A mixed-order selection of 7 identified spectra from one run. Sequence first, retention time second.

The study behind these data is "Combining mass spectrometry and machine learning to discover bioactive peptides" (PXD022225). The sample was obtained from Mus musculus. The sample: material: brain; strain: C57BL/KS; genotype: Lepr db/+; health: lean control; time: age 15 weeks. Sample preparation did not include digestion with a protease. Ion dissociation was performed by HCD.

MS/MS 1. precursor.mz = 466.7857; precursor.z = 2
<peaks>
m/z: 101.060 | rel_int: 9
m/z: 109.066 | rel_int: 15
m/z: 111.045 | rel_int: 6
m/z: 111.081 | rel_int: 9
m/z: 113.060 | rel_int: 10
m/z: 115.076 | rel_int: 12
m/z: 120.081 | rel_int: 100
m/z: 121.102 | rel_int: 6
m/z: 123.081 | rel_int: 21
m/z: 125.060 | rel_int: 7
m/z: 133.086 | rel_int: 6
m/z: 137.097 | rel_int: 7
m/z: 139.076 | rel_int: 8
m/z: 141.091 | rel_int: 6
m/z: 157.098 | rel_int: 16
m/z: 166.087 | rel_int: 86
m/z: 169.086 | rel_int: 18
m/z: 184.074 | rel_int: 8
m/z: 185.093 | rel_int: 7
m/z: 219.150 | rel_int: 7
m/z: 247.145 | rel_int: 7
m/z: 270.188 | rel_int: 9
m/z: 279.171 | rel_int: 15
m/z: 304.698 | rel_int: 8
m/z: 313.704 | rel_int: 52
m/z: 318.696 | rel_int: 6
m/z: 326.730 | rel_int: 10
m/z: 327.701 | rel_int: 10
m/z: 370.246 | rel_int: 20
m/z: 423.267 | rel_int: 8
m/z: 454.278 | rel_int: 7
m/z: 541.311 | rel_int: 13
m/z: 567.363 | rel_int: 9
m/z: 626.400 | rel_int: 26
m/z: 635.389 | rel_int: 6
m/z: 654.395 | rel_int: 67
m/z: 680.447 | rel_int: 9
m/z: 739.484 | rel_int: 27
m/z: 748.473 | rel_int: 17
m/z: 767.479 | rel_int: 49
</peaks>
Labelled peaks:
120.081: imm(F)
157.098: a2
166.087: y1
185.093: b2
279.171: y2
318.696: b6-H2O^2
327.701: b6^2
423.267: y7^2
454.278: b4
541.311: b5
567.363: PLRSL internal
626.400: a6
635.389: y5
654.395: b6
680.447: PLRSLL internal
739.484: a7
748.473: y6
767.479: b7
Rank 1: SPLRSLLF, probability 99%
RT (min): 71.0

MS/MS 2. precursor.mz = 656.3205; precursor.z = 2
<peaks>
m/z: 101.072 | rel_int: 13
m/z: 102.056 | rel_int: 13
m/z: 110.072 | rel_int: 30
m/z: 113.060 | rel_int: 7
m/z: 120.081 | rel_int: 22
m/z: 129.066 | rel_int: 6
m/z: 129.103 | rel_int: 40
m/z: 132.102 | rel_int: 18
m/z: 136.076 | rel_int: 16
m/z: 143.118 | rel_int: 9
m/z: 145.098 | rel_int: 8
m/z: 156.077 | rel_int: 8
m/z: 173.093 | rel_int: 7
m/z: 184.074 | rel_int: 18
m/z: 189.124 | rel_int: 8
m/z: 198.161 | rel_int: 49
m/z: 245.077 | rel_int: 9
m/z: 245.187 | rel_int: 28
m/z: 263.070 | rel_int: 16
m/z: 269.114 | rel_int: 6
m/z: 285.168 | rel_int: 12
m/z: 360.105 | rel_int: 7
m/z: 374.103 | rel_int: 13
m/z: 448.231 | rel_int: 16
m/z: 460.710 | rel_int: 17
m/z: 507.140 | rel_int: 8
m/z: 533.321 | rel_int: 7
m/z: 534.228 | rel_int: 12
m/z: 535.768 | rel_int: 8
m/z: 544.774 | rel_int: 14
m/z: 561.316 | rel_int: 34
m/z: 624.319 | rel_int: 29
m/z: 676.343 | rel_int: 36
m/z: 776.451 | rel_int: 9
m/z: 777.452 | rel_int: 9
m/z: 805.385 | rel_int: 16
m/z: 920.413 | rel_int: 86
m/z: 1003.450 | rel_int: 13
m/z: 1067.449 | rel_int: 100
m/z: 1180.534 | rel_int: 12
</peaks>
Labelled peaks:
101.072: imm(Q)
102.056: imm(E)
132.102: y1
136.076: imm(Y)
245.077: DE internal
245.187: y2
263.070: DM(ox) internal
285.168: b2
360.105: DED internal
448.231: b3
460.710: b7^2
507.140: DEDM(ox) internal
533.321: a4
534.228: b8^2
561.316: b4
624.319: precursor-CH4SO^2
676.343: b5
805.385: b6
920.413: b7
1003.450: b8-CH4SO
1067.449: b8
1180.534: b9
Rank 1: RQYLDEDM(ox)LL, probability 99%
RT (min): 59.0

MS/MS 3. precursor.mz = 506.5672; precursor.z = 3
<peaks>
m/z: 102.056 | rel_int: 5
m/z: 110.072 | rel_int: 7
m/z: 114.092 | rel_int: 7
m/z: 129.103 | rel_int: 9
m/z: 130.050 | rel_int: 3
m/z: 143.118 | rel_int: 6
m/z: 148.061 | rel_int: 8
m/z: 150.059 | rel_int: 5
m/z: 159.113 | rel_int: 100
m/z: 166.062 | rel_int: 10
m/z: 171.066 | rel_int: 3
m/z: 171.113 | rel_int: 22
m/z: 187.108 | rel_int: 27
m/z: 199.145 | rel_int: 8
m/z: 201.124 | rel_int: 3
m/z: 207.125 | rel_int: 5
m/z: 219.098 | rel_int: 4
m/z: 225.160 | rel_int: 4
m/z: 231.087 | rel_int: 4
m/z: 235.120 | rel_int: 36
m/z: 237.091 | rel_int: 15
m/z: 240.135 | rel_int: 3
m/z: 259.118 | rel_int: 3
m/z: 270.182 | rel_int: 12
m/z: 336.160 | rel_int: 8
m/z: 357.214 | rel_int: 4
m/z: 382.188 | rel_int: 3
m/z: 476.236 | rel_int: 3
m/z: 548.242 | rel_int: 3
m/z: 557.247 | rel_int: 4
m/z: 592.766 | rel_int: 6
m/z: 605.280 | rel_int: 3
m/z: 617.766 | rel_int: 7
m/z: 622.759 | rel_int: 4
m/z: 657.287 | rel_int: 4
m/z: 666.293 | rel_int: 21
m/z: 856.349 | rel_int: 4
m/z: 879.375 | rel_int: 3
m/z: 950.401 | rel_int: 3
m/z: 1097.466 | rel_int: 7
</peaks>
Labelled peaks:
102.056: imm(E)
110.072: imm(H)
130.050: y1-H2O
148.061: y1
159.113: a2
187.108: b2
207.125: PH-CO internal
219.098: y2
235.120: PH internal
382.188: PHF internal
476.236: y4
605.280: y5
617.766: y10^2
657.287: y11-H2O^2
666.293: y11^2
950.401: y8
1097.466: y9
Rank 1: SVPHFSEEEKEAE, probability 99%
RT (min): 27.3

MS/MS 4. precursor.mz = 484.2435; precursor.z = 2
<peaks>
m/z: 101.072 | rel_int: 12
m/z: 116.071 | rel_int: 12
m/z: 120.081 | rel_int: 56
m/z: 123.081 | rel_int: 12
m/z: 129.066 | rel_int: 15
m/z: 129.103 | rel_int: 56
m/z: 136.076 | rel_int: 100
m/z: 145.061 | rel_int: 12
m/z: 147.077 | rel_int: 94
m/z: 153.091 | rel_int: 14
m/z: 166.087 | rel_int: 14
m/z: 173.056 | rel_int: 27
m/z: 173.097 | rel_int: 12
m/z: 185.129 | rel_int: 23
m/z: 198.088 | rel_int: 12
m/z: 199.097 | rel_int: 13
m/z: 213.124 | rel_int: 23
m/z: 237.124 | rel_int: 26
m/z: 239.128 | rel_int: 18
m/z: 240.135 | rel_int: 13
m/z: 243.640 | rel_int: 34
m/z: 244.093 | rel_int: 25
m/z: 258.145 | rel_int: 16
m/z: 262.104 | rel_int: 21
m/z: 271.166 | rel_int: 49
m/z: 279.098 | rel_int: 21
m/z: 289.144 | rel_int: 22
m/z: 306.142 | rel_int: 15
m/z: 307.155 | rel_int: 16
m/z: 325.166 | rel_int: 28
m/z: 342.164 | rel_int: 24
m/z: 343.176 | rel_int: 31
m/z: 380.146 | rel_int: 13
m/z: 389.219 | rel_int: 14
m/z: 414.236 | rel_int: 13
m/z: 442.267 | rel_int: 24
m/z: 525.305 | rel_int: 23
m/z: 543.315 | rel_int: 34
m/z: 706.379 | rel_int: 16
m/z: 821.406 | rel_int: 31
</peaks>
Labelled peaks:
129.066: y2-H2O
136.076: imm(Y)
145.061: DG-CO internal
147.077: y2
173.056: DG internal
185.129: AL internal
213.124: b4-NH3^2
240.135: b2-H2O
244.093: y3-H2O
258.145: b2
262.104: y3
279.098: YD internal
380.146: TYD internal
442.267: b4
525.305: b5-H2O
543.315: b5
706.379: b6
821.406: b7
Rank 1: KEALTYDGA, probability 99%
RT (min): 23.6

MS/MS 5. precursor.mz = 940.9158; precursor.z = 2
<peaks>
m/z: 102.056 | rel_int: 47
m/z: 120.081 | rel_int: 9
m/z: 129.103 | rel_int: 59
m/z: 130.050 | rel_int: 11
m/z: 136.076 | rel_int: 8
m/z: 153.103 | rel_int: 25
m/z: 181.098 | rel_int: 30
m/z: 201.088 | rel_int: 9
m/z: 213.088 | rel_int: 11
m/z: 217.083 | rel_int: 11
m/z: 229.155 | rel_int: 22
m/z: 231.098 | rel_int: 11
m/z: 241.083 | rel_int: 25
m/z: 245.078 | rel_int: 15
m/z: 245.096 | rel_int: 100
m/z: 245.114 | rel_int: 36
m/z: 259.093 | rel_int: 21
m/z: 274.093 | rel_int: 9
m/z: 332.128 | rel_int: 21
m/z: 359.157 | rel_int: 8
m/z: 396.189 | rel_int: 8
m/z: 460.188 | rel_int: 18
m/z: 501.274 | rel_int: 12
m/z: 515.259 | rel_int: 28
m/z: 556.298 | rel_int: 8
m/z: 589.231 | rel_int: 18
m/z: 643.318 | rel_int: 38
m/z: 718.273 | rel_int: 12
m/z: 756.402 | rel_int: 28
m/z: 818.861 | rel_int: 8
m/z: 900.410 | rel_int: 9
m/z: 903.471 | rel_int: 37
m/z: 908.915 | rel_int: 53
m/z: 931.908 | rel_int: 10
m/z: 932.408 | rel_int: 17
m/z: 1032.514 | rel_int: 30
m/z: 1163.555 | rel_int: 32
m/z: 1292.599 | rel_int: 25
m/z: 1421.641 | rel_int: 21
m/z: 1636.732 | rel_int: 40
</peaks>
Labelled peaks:
102.056: imm(E)
120.081: imm(F)
130.050: y1-H2O
181.098: b2-CH4SO
231.098: EE-CO internal
241.083: EE-H2O internal
245.096: b2
245.114: y2
259.093: EE internal
332.128: b3
359.157: y4
396.189: b4-CH4SO
460.188: b4
515.259: y5
589.231: b5
643.318: y6
718.273: b6
756.402: y7
818.861: b14^2
903.471: y8
908.915: precursor-CH4SO^2
931.908: precursor-H2O^2
932.408: precursor-NH3^2
1032.514: y9
1163.555: y10
1292.599: y11
1421.641: y12
Rank 1: PM(ox)SQEEMEFIQRGGPE, probability 99%
RT (min): 52.1

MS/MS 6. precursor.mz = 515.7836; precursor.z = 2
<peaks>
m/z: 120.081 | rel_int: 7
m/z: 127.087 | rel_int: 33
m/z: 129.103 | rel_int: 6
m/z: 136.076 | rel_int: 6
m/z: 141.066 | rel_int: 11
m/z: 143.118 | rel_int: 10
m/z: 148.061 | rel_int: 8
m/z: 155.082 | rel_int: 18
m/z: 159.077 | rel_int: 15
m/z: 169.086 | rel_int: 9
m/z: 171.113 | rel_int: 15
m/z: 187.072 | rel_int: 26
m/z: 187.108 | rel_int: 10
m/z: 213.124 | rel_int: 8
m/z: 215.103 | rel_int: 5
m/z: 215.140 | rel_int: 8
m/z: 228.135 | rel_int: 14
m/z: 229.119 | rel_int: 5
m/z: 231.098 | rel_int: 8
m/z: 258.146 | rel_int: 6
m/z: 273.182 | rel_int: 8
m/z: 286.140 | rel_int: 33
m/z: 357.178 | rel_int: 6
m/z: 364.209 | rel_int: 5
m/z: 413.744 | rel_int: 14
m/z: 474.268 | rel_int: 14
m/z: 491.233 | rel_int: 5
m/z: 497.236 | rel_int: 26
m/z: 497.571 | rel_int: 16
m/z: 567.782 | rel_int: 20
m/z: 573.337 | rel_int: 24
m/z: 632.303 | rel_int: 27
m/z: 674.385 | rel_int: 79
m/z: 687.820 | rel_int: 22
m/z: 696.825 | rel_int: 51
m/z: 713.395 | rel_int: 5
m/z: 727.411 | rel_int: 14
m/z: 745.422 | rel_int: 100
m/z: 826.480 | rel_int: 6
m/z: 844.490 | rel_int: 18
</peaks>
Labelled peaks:
143.118: VA-CO internal
148.061: y1
159.077: a2
171.113: VA internal
187.072: b2
187.108: DV-CO internal
215.103: DV internal
258.146: a3
286.140: b3
357.178: b4
364.209: y7-H2O^2
413.744: b8^2
474.268: y4
573.337: y5
674.385: y6
713.395: b7
727.411: y7-H2O
745.422: y7
826.480: b8
844.490: y8
Rank 1: ADVATVRLGE, probability 99%
RT (min): 35.4

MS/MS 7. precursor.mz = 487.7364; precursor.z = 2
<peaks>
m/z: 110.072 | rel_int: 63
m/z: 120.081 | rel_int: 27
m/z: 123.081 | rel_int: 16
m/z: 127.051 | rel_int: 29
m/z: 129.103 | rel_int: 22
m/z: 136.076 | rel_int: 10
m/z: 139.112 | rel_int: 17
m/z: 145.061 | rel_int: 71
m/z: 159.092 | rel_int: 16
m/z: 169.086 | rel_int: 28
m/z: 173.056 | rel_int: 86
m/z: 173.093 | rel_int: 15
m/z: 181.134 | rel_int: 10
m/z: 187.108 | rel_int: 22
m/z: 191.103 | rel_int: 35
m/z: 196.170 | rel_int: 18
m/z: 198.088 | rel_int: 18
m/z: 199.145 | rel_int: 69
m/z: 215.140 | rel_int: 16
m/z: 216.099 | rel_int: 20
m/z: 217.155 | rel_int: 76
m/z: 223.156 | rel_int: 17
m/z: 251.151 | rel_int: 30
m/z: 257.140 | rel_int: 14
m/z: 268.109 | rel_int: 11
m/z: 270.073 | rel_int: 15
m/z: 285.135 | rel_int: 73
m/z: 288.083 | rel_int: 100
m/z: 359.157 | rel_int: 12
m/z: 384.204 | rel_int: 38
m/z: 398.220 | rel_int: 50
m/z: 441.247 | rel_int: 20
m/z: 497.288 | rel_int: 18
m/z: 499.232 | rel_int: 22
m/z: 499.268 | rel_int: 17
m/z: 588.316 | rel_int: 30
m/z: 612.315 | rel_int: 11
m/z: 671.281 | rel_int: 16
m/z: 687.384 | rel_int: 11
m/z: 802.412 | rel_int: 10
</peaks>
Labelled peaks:
110.072: imm(H)
120.081: imm(F)
145.061: a2
173.056: b2
173.093: y2-H2O
191.103: y2
215.140: IT internal
223.156: HI-CO internal
251.151: HI internal
257.140: FH-CO internal
270.073: b3-H2O
285.135: FH internal
288.083: b3
384.204: VFH internal
398.220: FHI internal
441.247: y4
497.288: VFHI internal
499.232: DVFH internal
499.268: FHIT internal
588.316: y5
671.281: b6
687.384: y6
802.412: y7
Rank 1: DGDVFHITA, probability 99%
RT (min): 56.6